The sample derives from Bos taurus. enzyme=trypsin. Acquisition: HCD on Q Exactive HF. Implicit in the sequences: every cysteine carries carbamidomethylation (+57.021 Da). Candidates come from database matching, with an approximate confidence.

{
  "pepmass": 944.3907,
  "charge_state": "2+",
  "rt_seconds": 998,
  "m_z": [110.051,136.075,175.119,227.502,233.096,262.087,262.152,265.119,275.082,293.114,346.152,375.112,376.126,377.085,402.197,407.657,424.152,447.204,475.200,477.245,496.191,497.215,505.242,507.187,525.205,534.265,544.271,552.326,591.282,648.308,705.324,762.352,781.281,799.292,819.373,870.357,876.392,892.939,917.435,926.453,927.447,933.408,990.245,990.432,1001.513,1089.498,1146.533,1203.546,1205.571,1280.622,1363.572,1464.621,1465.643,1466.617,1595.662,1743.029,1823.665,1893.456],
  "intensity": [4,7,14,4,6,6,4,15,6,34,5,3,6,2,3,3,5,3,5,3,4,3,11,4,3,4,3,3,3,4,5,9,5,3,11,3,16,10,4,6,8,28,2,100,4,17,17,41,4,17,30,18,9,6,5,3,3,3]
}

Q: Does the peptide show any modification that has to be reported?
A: No modification to report.

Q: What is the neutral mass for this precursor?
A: 1886.767 Da, i.e. (m/z − 1.00728) × 2.

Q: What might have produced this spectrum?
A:
1. YEMTCGGVGGGGGGGGGGGTSR 99%

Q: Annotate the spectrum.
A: y14 990.43, y17 1203.55, b2 293.11, y18 1363.57, y13 933.41, y19 1464.62, y16 1146.53, y15 1089.50, y12 876.39, a2 265.12, y1 175.12, y11 819.37, y10 762.35, imm(Y) 136.08, internal TCGG 376.13, internal CGG 275.08, internal MT 233.10, internal TC 262.09, b3 424.15, y9 705.32, y20 1595.66, y8 648.31, y2 262.15, y6 534.27, b4-H2O 507.19, b4 525.21, y7 591.28, y5 477.25

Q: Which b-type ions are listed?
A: b2, b3 and b4.

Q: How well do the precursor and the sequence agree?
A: theoretical_mz=944.3891; error=+1.7 ppm.

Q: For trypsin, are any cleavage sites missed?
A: No missed sites.